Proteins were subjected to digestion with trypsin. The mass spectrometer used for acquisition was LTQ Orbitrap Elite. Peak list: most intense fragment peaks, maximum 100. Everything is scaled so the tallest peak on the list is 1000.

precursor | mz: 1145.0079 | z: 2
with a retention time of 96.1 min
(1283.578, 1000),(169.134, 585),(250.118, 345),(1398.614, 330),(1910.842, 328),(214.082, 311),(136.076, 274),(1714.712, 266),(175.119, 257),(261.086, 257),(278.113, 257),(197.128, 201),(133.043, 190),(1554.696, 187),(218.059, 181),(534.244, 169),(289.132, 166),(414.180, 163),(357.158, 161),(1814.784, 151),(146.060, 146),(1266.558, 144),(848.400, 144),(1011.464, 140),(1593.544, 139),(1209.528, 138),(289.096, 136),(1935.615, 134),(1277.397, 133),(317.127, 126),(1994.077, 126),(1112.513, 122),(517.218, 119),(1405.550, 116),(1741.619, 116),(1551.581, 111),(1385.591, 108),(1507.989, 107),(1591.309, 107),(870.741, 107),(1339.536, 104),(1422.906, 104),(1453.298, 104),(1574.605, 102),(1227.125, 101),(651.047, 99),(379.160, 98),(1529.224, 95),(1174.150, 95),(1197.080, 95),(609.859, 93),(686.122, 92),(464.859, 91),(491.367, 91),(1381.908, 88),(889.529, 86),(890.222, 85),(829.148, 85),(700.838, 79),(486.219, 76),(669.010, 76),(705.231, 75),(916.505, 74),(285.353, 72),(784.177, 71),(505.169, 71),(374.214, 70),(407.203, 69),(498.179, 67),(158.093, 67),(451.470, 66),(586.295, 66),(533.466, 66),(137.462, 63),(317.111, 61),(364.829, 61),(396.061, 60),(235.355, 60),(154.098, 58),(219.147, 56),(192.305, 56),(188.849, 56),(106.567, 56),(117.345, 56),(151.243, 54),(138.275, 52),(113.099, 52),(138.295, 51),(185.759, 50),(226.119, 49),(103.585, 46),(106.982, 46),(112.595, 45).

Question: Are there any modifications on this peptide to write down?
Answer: Yes, as follows: carbamidomethylation on C6 and carbamidomethylation on C17.

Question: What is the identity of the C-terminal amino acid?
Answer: Arginine, i.e. R.

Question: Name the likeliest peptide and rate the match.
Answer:
* NYTPVC[Carbamidomethyl]GVDGNTYSNIC[Carbamidomethyl]QAR [99%]

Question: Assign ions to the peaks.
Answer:
133.043	imm(C(cam))
136.076	imm(Y)
158.093	y1-NH3+
175.119	y1+
250.118	a2+
261.086	b2-NH3+
278.113	b2+
317.127	int. VC[Carbamidomethyl]G
357.158	int. PVC[Carbamidomethyl]
374.214	y3+
379.160	b3+
414.180	int. PVC[Carbamidomethyl]G
517.218	y4-NH3+
534.244	y4+
848.400	y7+
1011.464	y8+
1112.513	y9+
1209.528	y10-NH3+
1266.558	y11-NH3+
1283.578	y11+
1398.614	y12+
1554.696	y14+
1714.712	y15+
1910.842	y17+

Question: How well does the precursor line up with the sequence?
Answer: The error is +2.7 ppm, given a calculated m/z of 1145.0048.

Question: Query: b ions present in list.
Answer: b2 and b3.

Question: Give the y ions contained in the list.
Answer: y1, y3, y4, y7, y8, y9, y11, y12, y14, y15 and y17.